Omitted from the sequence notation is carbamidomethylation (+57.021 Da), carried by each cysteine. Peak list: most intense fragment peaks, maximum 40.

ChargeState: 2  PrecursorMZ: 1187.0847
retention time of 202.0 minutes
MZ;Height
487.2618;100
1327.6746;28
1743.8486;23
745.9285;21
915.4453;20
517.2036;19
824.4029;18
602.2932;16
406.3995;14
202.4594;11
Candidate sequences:
1. ICDQISDTIIDAILAQ(+0.98)DPQSR - good, 85%
Mass error: +0.8 ppm; Explained intensity: 76%; Bond coverage: 6 of 20; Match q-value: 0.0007; Precursor neutral mass: 2372.155 Da
What each peak is:
- 487.2618: y4
- 1327.6746: y12
- 1743.8486: y16
- 915.4453: y8
- 517.2036: b4
- 602.2932: y5

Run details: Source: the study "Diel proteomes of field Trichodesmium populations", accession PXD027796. Recorded for this sample: organism: Trichodesmium; material: colonies of mixed morphology; setting: open ocean surface, subtropical Atlantic; extract: SDS protein extract, tryptic digest. enzyme=trypsin. Instrument used: Q Exactive HF.